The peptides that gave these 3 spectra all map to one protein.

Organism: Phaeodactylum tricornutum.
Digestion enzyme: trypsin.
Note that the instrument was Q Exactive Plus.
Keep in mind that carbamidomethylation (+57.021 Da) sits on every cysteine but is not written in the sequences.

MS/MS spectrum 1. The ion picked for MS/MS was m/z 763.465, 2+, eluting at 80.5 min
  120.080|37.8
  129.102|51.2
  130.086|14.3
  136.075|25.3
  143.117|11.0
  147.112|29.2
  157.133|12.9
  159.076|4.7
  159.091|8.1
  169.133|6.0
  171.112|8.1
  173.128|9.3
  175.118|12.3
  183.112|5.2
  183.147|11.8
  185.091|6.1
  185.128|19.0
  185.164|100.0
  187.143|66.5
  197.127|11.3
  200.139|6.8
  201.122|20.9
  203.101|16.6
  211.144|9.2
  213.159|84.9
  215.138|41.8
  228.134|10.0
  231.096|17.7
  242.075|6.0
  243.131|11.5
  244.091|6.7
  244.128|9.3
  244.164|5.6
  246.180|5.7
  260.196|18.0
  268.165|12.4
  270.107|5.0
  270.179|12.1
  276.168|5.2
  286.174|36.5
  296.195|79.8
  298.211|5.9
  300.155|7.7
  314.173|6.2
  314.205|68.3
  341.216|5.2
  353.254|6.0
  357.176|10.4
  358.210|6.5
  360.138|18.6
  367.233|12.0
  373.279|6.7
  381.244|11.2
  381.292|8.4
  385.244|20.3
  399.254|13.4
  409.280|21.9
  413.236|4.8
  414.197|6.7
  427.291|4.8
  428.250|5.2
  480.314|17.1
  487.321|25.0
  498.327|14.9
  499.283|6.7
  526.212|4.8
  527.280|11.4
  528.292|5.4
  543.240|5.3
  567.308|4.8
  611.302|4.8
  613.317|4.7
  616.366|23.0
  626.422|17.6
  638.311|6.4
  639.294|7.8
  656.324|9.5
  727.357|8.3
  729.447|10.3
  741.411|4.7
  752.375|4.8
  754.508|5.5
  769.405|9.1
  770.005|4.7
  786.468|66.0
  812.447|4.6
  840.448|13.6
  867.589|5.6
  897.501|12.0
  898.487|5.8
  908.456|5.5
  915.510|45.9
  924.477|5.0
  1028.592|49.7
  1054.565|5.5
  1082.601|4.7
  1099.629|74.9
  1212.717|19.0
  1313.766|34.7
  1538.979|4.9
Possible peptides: {"IVTIALEGLENILK": 0.99}
Fragment ions: y1-H2O (129.10); y1-NH3 (130.09); int GL-CO (143.12); y1 (147.11); int IA-CO (157.13); int GL (171.11); int VT-CO (173.13); int VT-H2O (183.11); int IA (185.13); a2 (185.16); int TI-CO (187.14); int TI-H2O (197.13); int NI-CO (200.14); int VT (201.12); b2 (213.16); int TI (215.14); int NI (228.13); int LE (243.13); int EN (244.09); y2 (260.20); int TIA-H2O (268.17); int TIA (286.17); b3-H2O (296.20); int IAL (298.21); int LEG (300.16); b3 (314.21); int NIL (341.22); int LEN (357.18); y3 (373.28); int VTIA (385.24); b4-H2O (409.28); int LEGL (413.24); int GLEN (414.20); b4 (427.29); b5-H2O (480.31); y4 (487.32); b5 (498.33); y5 (616.37); y6 (729.45); y7 (786.47); y8-H2O (897.50); y8-NH3 (898.49); y8 (915.51); y9 (1028.59); y10-NH3 (1082.60); y10 (1099.63); y11 (1212.72); y12 (1313.77)

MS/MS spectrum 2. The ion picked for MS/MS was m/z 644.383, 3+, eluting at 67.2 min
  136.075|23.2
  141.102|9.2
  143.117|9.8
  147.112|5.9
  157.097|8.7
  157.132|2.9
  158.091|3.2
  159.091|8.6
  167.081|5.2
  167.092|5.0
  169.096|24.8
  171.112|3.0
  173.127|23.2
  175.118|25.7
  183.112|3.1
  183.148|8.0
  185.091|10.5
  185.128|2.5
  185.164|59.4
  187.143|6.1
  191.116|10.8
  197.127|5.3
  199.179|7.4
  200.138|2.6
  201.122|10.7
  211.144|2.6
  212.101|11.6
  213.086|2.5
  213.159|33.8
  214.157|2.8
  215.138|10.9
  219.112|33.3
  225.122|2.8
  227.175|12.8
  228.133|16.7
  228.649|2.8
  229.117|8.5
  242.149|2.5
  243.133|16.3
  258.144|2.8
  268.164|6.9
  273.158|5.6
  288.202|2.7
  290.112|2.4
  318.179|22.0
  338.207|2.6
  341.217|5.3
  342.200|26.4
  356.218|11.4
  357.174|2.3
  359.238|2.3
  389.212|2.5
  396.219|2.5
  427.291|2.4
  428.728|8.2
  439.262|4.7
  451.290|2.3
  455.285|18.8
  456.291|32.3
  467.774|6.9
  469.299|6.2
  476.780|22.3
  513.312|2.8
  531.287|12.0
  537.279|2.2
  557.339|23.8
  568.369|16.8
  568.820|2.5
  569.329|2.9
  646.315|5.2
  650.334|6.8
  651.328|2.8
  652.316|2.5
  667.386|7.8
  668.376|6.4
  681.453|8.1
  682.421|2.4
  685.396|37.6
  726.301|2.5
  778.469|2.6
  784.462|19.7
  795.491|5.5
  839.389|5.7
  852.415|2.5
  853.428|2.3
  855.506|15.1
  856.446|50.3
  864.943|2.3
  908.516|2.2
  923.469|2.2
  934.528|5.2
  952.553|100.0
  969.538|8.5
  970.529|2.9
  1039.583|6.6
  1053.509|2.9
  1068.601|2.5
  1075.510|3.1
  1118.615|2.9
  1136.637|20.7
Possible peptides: {"LVELLLNPSPAVQTPALR": 0.99}
Fragment ions: int PA-CO (141.10); int AV-CO (143.12); int PS-CO (157.10); int AL-CO (157.13); y1-NH3 (158.09); int PS-H2O (167.08); int PA (169.10); int AV (171.11); y1 (175.12); int PS (185.09); int AL (185.13); a2 (185.16); int LL-CO (199.18); int LN-CO (200.14); int VE-CO (201.12); int NP (212.10); b2 (213.16); int EL-CO (215.14); int EL-H2O (225.12); int LL (227.18); int LN (228.13); y4²⁺ (228.65); int VE (229.12); int EL (243.13); int PAV (268.16); y2 (288.20); int ELL-H2O (338.21); int LLN (341.22); b3 (342.20); int ELL (356.22); y3 (359.24); int PAVQ (396.22); a4 (427.29); y4-NH3 (439.26); b4 (455.29); y4 (456.29); y9-H2O²⁺ (467.77); int ELLL (469.30); y9²⁺ (476.78); y5 (557.34); b5 (568.37); y11²⁺ (568.82); y6-H2O (667.39); y6-NH3 (668.38); b6 (681.45); y6 (685.40); b7-NH3 (778.47); y7 (784.46); b7 (795.49); y8 (855.51); y9 (952.55); y10 (1039.58); y11-H2O (1118.62); y11 (1136.64)

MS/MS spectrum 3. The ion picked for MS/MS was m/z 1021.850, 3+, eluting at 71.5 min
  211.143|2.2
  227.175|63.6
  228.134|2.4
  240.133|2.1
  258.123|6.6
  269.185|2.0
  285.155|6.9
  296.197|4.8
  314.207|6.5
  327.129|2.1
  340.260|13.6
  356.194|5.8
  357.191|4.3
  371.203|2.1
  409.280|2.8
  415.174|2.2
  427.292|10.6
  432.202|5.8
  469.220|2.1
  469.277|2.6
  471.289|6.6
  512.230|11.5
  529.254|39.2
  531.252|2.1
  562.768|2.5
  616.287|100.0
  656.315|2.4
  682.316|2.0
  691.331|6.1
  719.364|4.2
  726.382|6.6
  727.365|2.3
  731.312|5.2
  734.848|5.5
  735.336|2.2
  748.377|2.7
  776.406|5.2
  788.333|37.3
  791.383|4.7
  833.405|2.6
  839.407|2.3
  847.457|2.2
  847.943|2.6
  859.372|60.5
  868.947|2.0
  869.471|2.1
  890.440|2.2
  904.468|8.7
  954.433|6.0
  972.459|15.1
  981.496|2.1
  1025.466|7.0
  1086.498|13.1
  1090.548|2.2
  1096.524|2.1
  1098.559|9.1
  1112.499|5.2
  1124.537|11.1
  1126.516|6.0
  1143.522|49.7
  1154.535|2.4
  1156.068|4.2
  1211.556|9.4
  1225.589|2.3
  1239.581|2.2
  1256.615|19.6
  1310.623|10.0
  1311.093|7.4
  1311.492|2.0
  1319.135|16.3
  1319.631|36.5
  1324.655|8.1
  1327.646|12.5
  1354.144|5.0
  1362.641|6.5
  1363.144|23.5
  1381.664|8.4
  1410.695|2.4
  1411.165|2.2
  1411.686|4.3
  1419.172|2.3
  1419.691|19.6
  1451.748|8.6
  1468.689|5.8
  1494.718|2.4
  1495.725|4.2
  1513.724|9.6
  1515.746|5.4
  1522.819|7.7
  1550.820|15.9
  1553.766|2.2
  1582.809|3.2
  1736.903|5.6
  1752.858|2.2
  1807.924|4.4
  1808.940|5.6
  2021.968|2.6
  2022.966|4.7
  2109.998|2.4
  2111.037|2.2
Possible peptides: {"LLLSPNDDVREQAVWALGNIAGDSPPCR": 0.99}
Fragment ions: b2 (227.18); int NI (228.13); int WA (258.12); int LGN (285.16); int LLS-H2O (296.20); int LLS (314.21); int PND (327.13); b3 (340.26); int ALGN (356.19); int AVW (357.19); int DVR (371.20); b4-H2O (409.28); y3-NH3 (415.17); b4 (427.29); y3 (432.20); y4-NH3 (512.23); y4 (529.25); y5 (616.29); b13²⁺ (726.38); y6 (731.31); y7 (788.33); y16-H2O²⁺ (833.41); y8 (859.37); b15²⁺ (868.95); b16²⁺ (904.47); y9-H2O (954.43); y9 (972.46); y10 (1086.50); y20²⁺ (1098.56); y11 (1143.52); y21²⁺ (1156.07); y12-NH3 (1239.58); y12 (1256.62); y13-NH3 (1310.62); y24²⁺ (1319.14); y24²⁺ isotope (1319.63); y13 (1327.65); y25-NH3²⁺ (1354.14); y25²⁺ (1362.64); y26²⁺ (1419.17); b13 (1451.75); y14-H2O (1495.73); y14 (1513.72); a14 (1522.82); b14 (1550.82); b15 (1736.90); b16 (1807.92); b16 isotope (1808.94)

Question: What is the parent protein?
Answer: Importin subunit alpha (PHATRDRAFT_29174, B7G5I4).

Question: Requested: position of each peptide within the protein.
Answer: LLLSPNDDVREQAVWALGNIAGDSPPCR (180-207), LVELLLNPSPAVQTPALR (303-320), IVTIALEGLENILK (441-454).

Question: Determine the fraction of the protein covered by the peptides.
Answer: Covered residues: 60/544 (11%).